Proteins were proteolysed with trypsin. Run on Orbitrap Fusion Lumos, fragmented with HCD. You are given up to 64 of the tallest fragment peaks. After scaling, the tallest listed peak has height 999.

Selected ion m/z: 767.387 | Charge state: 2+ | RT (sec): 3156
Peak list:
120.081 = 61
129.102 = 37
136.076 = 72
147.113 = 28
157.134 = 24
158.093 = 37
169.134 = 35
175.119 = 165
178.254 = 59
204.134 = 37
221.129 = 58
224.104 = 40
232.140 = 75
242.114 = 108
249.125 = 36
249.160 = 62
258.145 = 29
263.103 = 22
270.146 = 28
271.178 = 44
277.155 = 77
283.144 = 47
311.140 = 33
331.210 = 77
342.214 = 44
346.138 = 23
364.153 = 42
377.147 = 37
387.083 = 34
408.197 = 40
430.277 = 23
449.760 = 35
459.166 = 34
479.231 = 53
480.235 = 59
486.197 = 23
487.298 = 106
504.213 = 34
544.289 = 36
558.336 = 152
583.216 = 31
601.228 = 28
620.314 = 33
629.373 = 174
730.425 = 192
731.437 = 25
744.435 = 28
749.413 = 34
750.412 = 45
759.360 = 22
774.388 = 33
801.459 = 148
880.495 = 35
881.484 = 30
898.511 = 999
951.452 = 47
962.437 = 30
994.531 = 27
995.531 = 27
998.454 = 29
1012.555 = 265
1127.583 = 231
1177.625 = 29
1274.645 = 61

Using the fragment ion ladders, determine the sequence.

Converting the precursor at m/z 767.387 (2+) to neutral mass gives 1532.759 Da.

Start at 19.018 (water plus a proton) and follow the y series from the C-terminus:
y1 175.119: +156.101 = R
y2 232.140: +57.021 = G
y3 331.210: +99.070 = V
y4 430.277: +99.067 = V
y5 487.298: +57.021 = G
y6 558.336: +71.038 = A
y7 629.373: +71.037 = A
y8 730.425: +101.052 = T
y9 801.459: +71.034 = A
y10 898.511: +97.052 = P
y11 1012.555: +114.044 = N
y12 1127.583: +115.028 = D
y13 1274.645: +147.062 = F
From the final y ion to the whole peptide (MH+): 259.12 = a gap that may be K + M (this step gives no order)

Together the steps give {259.12}FDNPATAAGVVGR, with each open stretch written as its mass.

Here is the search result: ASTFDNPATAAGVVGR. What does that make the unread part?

259.12: AST, 259.117 by calculation
Peptide mass: 1532.758 Da (calculated).

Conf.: 0.99
Assigned peaks:
y1: 175.119
y2: 232.140
y3: 331.210
y4: 430.277
y5: 487.298
y6: 558.336
y7: 629.373
y8: 730.425
y9: 801.459
y10: 898.511
y10^2+: 449.760
y11: 1012.555
y12: 1127.583
y13: 1274.645
y1-17: 158.093
y10-18: 880.495
y10-17: 881.484
y11-17: 995.531
b3-18: 242.114
b5-18: 504.213
internal TF-28: 221.129
internal TF: 249.125
internal FD: 263.103
internal PAT: 270.146
internal TFD-18: 346.138
internal TFD: 364.153
internal FDN: 377.147
immonium F: 120.081